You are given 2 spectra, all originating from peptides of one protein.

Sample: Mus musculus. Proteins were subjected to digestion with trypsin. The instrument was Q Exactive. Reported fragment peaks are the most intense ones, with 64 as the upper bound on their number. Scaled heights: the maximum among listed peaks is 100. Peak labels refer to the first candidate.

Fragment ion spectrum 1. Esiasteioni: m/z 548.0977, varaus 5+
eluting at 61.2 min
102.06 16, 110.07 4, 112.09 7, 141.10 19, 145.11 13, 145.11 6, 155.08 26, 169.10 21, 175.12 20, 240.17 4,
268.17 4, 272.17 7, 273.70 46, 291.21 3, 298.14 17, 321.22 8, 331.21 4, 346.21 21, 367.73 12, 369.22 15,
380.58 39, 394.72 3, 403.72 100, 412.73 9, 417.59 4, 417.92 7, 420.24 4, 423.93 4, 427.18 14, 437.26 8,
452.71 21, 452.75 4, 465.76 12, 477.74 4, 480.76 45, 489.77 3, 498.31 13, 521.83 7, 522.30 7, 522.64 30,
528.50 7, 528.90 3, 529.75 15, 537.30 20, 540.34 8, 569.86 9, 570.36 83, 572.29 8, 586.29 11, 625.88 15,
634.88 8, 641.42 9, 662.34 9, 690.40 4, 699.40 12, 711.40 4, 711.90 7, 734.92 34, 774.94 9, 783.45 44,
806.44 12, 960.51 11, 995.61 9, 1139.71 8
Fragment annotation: 175.12 [y1 +R] | 272.17 [y2 +P] | 369.22 [y3 +P] | 641.42 [y4 +K[+144.1021]] | 321.22 [y4^2+] | 521.83 [y6^2+ +K[+144.1021]E] | 1139.71 [y7 +P] | 570.36 [y7^2+] | 380.58 [y7^3+] | 634.88 [y8^2+ +E] | 699.40 [y9^2+ +E] | 734.92 [y10^2+ +A] | 783.45 [y11^2+ +P] | 522.64 [y11^3+] | 452.71 [b6^2+] | 529.75 [b8^2+ +PG] | 586.29 [b9^2+ +L] | 625.88 [y8-H2O^2+] | 690.40 [y9-H2O^2+] | 774.94 [y11-NH3^2+] | 346.21 [b5-H3PO4^2+] | 806.44 [b6-H3PO4] | 403.72 [b6-H3PO4^2+] | 960.51 [b8-H3PO4] | 480.76 [b8-H3PO4^2+] | 537.30 [b9-H3PO4^2+] | 528.50 [precursor-H3PO4^5+] | 141.10 [int(PA-CO)] | 155.08 [int(PG)] | 169.10 [int(PA)] | 268.17 [int(PGL)] | 298.14 [int(PAE)] | 427.18 [int(PAEE)] | 102.06 [immonium E] | 110.07 [immonium H] | 112.09 [immonium R-NH3] | 145.11 [cleaved tag]
Proposed sequence: [+144.1021]-IHRAS[+79.9663]DPGLPAEEPK[+144.1021]EK[+144.1021]PPR
Reliability: 99%
Alternatives: none in contention

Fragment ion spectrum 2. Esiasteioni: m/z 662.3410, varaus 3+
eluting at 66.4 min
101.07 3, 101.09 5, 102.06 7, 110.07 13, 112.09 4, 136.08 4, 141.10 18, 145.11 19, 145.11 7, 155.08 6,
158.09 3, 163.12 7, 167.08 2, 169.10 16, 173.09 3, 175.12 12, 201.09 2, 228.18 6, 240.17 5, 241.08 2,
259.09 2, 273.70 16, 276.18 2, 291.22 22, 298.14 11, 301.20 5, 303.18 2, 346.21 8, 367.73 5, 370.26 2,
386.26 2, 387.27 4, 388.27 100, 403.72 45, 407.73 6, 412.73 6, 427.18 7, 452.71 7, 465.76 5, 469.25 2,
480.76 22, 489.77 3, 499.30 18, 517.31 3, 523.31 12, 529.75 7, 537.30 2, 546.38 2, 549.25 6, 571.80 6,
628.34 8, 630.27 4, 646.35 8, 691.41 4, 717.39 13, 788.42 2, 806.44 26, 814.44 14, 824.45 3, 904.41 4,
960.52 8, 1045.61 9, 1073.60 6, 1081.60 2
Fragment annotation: 291.22 [y1 +K[+144.1021]] | 388.27 [y2 +P] | 517.31 [y3 +E] | 646.35 [y4 +E] | 717.39 [y5 +A] | 814.44 [y6 +P] | 407.73 [y6^2+] | 1081.60 [y9 +PGL] | 276.18 [b3^2+ +[+144.1021]-IHR] | 904.41 [b6 +AS[+79.9663]D] | 452.71 [b6^2+] | 529.75 [b8^2+ +PG] | 370.26 [y2-H2O] | 499.30 [y3-H2O] | 628.34 [y4-H2O] | 691.41 [b5-H3PO4] | 346.21 [b5-H3PO4^2+] | 806.44 [b6-H3PO4] | 403.72 [b6-H3PO4^2+] | 960.52 [b8-H3PO4] | 480.76 [b8-H3PO4^2+] | 1073.60 [b9-H3PO4] | 537.30 [b9-H3PO4^2+] | 141.10 [int(PA-CO)] | 155.08 [int(PG)] | 169.10 [int(PA)] | 173.09 [int(AE-CO)] | 201.09 [int(AE)] | 241.08 [int(EE-H2O)] | 259.09 [int(EE)] | 298.14 [int(PAE)] | 427.18 [int(PAEE)] | 102.06 [immonium E] | 110.07 [immonium H] | 112.09 [immonium R-NH3] | 145.11 [cleaved tag]
Proposed sequence: [+144.1021]-IHRAS[+79.9663]DPGLPAEEPK[+144.1021]
Reliability: 99%
Alternatives: none in contention

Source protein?
Multifunctional protein CAD (Cad, B2RQC6).